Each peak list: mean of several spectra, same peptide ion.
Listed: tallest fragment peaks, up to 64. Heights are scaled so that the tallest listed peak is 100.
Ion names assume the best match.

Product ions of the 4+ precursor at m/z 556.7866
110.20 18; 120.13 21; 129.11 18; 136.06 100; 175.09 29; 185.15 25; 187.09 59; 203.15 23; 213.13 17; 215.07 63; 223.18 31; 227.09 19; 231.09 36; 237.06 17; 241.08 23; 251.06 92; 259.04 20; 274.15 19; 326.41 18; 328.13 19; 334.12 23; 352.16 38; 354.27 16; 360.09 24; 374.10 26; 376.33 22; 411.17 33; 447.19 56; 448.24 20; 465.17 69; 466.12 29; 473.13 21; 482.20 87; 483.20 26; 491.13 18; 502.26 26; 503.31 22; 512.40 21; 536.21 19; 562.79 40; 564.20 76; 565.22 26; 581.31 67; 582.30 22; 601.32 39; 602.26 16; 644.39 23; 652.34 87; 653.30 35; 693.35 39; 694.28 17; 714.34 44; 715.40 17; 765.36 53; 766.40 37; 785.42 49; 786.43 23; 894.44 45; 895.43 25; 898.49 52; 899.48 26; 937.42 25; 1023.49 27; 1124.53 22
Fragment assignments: 175.09 (y1) | 274.15 (y2) | 411.17 (y3) | 482.20 (y4) | 581.31 (y5) | 652.34 (y6) | 765.36 (y7) | 894.44 (y8) | 1023.49 (y9) | 512.40 (y9(2+)) | 1124.53 (y10) | 562.79 (y10(2+)) | 644.39 (y11(2+)) | 251.06 (b2) | 352.16 (b3) | 465.17 (b4) | 564.20 (b5) | 693.35 (b6) | 937.42 (b8) | 601.32 (b10(2+)) | 334.12 (b3-18) | 447.19 (b4-18) | 898.49 (b16-18(2+)) | 223.18 (a2) | 136.06 (Imm-Y) | 448.24 (b4-18 M+1) | 466.12 (b4 M+1) | 483.20 (y4 M+1) | 565.22 (b5 M+1) | 582.30 (y5 M+1) | 653.30 (y6 M+1) | 694.28 (b6 M+1) | 895.43 (y8 M+1)
Sequence: HLTIVEEDYTEELAVAHVR [0.99]
PTMs: none; Molecular formula: C98H154N26O33; Monoisotopic mass: 2223.1172 Da; Bond coverage: 16 of 18; Stretches of unproven order: H1-L2, E7-D8

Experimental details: In terms of species, the sample is from Zea mays. The technique used to fragment the peptides was HCD. The fragment scans are low resolution (about ±0.5 m/z).